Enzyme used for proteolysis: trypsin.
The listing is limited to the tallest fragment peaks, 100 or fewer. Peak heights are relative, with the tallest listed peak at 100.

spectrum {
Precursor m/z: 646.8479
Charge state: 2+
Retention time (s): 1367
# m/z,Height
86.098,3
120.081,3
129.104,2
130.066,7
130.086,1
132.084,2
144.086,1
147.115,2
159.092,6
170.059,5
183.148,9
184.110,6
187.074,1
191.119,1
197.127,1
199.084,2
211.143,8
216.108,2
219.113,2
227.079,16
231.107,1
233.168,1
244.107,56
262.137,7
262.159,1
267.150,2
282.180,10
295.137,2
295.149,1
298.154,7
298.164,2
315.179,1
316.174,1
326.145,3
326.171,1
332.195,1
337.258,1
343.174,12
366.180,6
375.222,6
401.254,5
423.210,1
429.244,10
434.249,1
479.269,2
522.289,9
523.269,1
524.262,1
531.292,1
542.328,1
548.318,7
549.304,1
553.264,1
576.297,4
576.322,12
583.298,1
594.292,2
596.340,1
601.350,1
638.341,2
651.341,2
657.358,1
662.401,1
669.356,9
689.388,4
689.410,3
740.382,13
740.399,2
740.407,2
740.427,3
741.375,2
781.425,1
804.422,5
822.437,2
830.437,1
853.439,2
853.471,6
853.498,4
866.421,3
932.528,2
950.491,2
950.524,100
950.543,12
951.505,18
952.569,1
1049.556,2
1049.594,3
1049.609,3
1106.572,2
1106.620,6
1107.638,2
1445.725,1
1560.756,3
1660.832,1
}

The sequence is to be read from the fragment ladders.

The precursor ion (m/z 646.8479, charge 2+) has a neutral mass of 1291.681 Da.

y ions in order from the C-terminus, measured from water plus a proton (19.018):
y1 147.115: +128.097 = K
y2 262.137: +115.022 = D
y3 375.222: +113.085 = L/I
y4 522.289: +147.067 = F
y5 669.356: +147.067 = F
y6 740.399: +71.043 = A
y7 853.471: +113.072 = L/I
y8 950.543: +97.072 = P
y9 1049.609: +99.066 = V
y10 1106.620: +57.011 = G
Going from the last y ion to the whole peptide (MH+): 186.07 = W

b series, reading in from the N-terminus, initial value a proton (1.007):
b2 244.107: +243.100 = perhaps D + Q, or E + N, or G + W (order unknown)
b3 343.174: +99.067 = V

The peptide matched here is WGVPLAFFIDK; its mass is calculated as 1291.696 Da. Note that the steps do not separate L from I.

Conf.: 99%
Annotation:
86.098  Imm-L/I
120.081  Imm-F
130.086  y1-NH3
147.115  y1
159.092  Imm-W
244.107  b2
262.137  y2
282.180  int(PLA)
315.179  a3
332.195  int(LAF)
343.174  b3
366.180  int(AFF)
375.222  y3
429.244  int(PLAF)
522.289  y4
638.341  p-NH3++
651.341  y5-H2O
669.356  y5
740.399  y6
853.471  y7
932.528  y8-H2O
950.543  y8
1049.609  y9
1106.620  y10